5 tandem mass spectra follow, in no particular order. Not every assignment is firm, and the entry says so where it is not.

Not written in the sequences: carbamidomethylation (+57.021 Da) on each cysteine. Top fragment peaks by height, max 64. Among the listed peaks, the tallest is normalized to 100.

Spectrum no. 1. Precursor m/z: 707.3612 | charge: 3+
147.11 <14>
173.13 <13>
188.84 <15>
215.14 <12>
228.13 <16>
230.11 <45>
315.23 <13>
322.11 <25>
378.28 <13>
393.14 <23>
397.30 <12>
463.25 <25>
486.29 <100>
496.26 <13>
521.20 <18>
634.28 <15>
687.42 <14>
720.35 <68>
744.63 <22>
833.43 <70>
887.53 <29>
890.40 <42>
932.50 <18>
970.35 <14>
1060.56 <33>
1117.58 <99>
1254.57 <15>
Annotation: 147.11 is y1 +K | 463.25 is y4 +TTN | 720.35 is y7 +DAA | 833.43 is y8 +L | 932.50 is y9 +V | 1060.56 is y11 +GA | 1117.58 is y12 +G | 322.11 is b3 +M(diox)SA | 393.14 is b4 +A | 521.20 is b5 +Q | 634.28 is b6 +L | 890.40 is b8 +QQ | 228.13 is int IGG | 230.11 is int SAA
Top candidate: M(diox)SAAQLQQIGGAVLDAATTNK (90%)
Molecular formula: C87H150N26O33S
Mass error: +1.8 ppm
Bonds covered: 12 of 20
Organism: Flavobacterium johnsoniae
Neutral mass: 2119.062 Da

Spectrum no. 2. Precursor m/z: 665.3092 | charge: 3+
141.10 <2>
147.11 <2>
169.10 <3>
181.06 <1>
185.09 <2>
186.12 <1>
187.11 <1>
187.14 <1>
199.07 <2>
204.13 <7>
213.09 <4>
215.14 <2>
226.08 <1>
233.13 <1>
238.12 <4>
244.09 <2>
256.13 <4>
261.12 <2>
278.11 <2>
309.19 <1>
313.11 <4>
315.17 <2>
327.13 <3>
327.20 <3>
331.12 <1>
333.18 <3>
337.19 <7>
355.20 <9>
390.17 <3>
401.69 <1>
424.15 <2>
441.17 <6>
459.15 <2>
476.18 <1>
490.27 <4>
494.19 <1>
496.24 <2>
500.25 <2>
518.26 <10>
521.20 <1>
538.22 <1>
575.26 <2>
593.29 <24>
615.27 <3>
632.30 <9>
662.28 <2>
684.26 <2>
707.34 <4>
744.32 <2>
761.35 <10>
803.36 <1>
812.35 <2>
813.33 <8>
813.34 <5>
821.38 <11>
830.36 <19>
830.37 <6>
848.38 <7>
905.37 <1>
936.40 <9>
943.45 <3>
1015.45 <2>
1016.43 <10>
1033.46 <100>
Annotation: 147.11 is y1 +K | 204.13 is y2 +G | 333.18 is y3 +E | 496.24 is y4 +Y | 593.29 is y5 +P | 707.34 is y6 +N | 821.38 is y7 +N | 936.40 is y8 +D | 1033.46 is y9 +P | 169.10 is b2 +PA | 256.13 is b3 +S | 355.20 is b4 +V | 518.26 is b5 +Y | 632.30 is b6 +N | 761.35 is b7 +E | 848.38 is b8 +S | 186.12 is y2-H2O | 187.11 is y2-NH3 | 315.17 is y3-H2O | 1015.45 is y9-H2O | 1016.43 is y9-NH3 | 238.12 is b3-H2O | 337.19 is b4-H2O | 500.25 is b5-H2O | 615.27 is b6-NH3 | 744.32 is b7-NH3 | 830.37 is b8-H2O | 943.45 is b9-H2O | 141.10 is a2 | 327.20 is a4 | 490.27 is a5 | 185.09 is int PD-CO | 213.09 is int PD | 226.08 is int NE-H2O | 233.13 is int PY-CO | 244.09 is int NE | 261.12 is int PY | 278.11 is int YN | 313.11 is int NES-H2O | 327.13 is int PDN | 331.12 is int NES | 390.17 is int PYE | 441.17 is int PDNN | 494.19 is int YNES | 538.22 is int PDNNP
Top candidate: PASVYNESLPDNNPYEGK (99%)
Molecular formula: C87H128N22O32
Mass error: -0.4 ppm
Bonds covered: 16 of 17
Neutral mass: 1992.906 Da

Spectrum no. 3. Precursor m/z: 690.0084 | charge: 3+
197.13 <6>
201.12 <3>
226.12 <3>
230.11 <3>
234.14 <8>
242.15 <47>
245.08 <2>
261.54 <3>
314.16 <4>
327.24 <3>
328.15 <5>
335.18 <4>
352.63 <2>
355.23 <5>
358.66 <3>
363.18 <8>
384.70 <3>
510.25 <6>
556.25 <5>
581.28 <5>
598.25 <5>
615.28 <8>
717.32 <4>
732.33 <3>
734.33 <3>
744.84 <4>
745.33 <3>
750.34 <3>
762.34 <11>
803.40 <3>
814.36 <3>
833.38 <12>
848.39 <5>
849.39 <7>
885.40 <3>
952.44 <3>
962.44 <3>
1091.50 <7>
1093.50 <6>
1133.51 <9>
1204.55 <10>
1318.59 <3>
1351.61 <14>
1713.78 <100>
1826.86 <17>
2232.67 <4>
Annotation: 234.14 is y2 +SK | 615.28 is y4 +W(diox)Y | 762.34 is y5 +F | 833.38 is y6 +A | 1133.51 is y8 +NW | 1204.55 is y9 +A | 1351.61 is y10 +F | 744.84 is y11(2+) +H | 1713.78 is y14 +PAG | 1826.86 is y15 +L | 242.15 is b3 +GAI | 355.23 is b4 +L | 598.25 is y4-NH3 | 848.39 is y14-H2O(2+) | 952.44 is b17-H2O(2+) | 327.24 is a4 | 226.12 is int PAG | 363.18 is int PAGH | 510.25 is int PAGHF | 581.28 is int PAGHFA
Top candidate: GAILPAGHFANWAFW(diox)YSK (90%)
Molecular formula: C101H134N24O24
Mass error: +1.5 ppm
Bonds covered: 10 of 17
Neutral mass: 2067.003 Da

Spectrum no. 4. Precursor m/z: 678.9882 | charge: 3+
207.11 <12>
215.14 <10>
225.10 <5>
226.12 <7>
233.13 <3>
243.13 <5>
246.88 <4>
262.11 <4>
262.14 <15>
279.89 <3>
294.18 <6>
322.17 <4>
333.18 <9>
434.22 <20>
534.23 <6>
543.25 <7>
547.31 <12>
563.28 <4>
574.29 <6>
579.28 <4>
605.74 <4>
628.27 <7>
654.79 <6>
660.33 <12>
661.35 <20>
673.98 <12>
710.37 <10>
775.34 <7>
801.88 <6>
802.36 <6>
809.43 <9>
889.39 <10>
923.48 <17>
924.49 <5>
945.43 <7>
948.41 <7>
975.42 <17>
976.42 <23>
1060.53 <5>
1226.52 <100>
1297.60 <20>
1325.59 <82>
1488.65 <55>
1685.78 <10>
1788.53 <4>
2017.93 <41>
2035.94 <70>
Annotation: no ion series assigned
Top candidate: unassigned
Neutral mass: 2033.943 Da

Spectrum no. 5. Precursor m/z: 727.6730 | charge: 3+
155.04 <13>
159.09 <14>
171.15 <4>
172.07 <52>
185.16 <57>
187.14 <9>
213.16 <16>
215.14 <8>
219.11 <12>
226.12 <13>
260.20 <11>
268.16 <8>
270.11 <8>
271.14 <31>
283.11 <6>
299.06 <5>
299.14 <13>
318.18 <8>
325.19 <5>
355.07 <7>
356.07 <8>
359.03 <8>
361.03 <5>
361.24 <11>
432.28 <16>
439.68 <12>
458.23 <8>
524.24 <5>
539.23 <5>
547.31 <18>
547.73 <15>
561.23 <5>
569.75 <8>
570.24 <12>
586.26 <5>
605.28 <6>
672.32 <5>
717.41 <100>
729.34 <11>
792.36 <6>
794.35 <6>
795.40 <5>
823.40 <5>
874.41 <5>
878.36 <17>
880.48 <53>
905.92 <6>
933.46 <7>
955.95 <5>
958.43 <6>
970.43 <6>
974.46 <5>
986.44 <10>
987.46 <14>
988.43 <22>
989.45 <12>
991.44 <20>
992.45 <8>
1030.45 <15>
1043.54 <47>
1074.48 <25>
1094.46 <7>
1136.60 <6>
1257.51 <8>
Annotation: 260.20 is y2 +IK | 361.24 is y3 +T | 432.28 is y4 +A | 547.31 is y5 +D | 717.41 is y7 +GI | 880.48 is y8 +Y | 1043.54 is y9 +Y | 955.95 is y17(2+) | 172.07 is b2 +GN | 271.14 is b3 +V | 878.36 is b9 | 991.44 is b10 +L | 155.04 is b2-NH3 | 1074.48 is b11-CH4SO | 187.14 is int TI-CO | 215.14 is int TI
Top candidate: GNVVTNPGDLM(ox)YYGIDATIK, carrying an aluminium ion in place of three protons (+23.958 Da) at an undetermined site (90%)
Organism: Flavobacterium johnsoniae
Neutral mass: 2179.997 Da

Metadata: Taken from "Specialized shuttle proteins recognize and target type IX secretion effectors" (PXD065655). Sample source (organism): Flavobacterium johnsoniae. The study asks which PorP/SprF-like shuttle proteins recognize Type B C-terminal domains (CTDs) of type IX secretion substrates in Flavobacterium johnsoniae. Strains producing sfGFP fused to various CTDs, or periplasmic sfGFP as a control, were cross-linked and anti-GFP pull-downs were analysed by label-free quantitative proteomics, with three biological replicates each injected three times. Enzyme used for proteolysis: trypsin. MS used: Q Exactive Plus. Peaks come from MaxQuant's processed lists, in which most multiply charged fragments are given as 1+.